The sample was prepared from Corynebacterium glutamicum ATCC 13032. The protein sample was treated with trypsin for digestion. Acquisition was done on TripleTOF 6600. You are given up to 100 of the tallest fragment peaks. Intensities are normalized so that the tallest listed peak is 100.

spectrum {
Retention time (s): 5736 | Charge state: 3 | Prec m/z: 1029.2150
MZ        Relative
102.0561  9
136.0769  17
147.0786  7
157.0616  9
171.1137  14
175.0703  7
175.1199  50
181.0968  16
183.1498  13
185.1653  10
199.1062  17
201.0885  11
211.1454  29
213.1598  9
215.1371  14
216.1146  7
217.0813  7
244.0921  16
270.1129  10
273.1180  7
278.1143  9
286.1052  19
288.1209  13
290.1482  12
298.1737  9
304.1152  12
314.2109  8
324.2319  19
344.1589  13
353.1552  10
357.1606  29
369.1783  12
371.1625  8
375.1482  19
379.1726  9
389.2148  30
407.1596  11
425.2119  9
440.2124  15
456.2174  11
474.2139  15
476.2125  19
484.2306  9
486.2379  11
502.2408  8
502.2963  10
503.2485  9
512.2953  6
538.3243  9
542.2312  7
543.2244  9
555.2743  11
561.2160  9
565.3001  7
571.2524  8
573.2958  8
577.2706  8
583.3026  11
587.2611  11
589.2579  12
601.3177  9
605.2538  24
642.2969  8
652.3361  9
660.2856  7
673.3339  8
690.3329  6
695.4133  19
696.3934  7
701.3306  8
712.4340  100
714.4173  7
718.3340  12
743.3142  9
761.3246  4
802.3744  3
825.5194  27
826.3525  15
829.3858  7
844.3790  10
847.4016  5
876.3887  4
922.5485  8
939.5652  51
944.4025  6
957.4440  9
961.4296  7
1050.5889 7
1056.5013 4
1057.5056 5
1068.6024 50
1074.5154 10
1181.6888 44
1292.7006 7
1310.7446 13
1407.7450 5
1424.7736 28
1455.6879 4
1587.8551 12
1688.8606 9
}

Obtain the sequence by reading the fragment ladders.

The neutral mass calculated from the precursor m/z 1029.2150 and charge 3+ is 3084.623 Da.

y ladder (C-terminus first), start = water + proton (19.018):
y1 175.1199: +156.1021 = R
y2 290.1482: +115.0283 = D
y3 389.2148: +99.0666 = V
y4 502.2963: +113.0815 = L/I
y6 712.4340: +210.1377 = a gap that fits L/I + P (order open)
y7 825.5194: +113.0854 = L/I
y8 939.5652: +114.0458 = N
y9 1068.6024: +129.0372 = E
y10 1181.6888: +113.0864 = L/I
y11 1310.7446: +129.0558 = E
y12 1424.7736: +114.0290 = N
y13 1587.8551: +163.0815 = Y
Step from the last y ion to MH+: 1497.78 = a gap of unknown composition

b ions: N-terminus first, starting mass one proton (1.007):
b2 175.0703: +174.0630 = a gap that fits A + C, or S + S (order open)
b3 304.1152: +129.0449 = E
b4 375.1482: +71.0330 = A
b5 474.2139: +99.0657 = V
b6 589.2579: +115.0440 = D
b7 660.2856: +71.0277 = A
b8 761.3246: +101.0390 = T
b ion 1074.5154: +313.1908 = a gap of unknown composition

The complement of y 1587.8551 lies 424.27 from b 1074.5154: a gap of unknown composition

What the steps support is [gap 174.0630]EAVDAT[gap 313.1908][gap 424.27]YNELENL[gap 210.1377]LVDR; they leave the rest open. Each L may be isoleucine.

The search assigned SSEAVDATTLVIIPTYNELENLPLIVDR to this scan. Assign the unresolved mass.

- SS: calculated 174.064, observed 174.0630
- TLV: calculated 313.200, observed 313.1908
- IIPT: calculated 424.269, observed 424.27
- PL: calculated 210.137, observed 210.1377
The peptide's calculated mass is 3084.623 Da.

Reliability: very high, 99%
Ion assignments:
E immonium 102.0561
Y immonium 136.0769
a(2) 147.0786
b(2)-18 157.0616
AV internal 171.1137
b(2) 175.0703
y(1) 175.1199
PT-18 internal 181.0968
IP-28 internal 183.1498
LV-28 internal 185.1653
PT internal 199.1062
EA internal 201.0885
IP internal 211.1454
LV internal 213.1598
TL internal 215.1371
SE internal 217.0813
NE internal 244.0921
y(2)-17 273.1180
YN internal 278.1143
b(3)-18 286.1052
SEA internal 288.1209
y(2) 290.1482
b(3) 304.1152
b(4) 375.1482
y(3) 389.2148
b(5)-18 456.2174
b(5) 474.2139
PTYN internal 476.2125
y(4) 502.2963
PLIVD internal 538.3243
b(6) 589.2579
PTYNE internal 605.2538
b(7) 660.2856
y(6)-17 695.4133
y(6) 712.4340
b(8)-18 743.3142
b(8) 761.3246
y(7) 825.5194
b(9)-18 844.3790
y(8)-17 922.5485
y(8) 939.5652
b(10)-18 957.4440
y(9)-18 1050.5889
b(11)-18 1056.5013
y(9) 1068.6024
b(11) 1074.5154
y(10) 1181.6888
y(11)-18 1292.7006
y(11) 1310.7446
y(12)-17 1407.7450
y(12) 1424.7736
y(13) 1587.8551
y(14) 1688.8606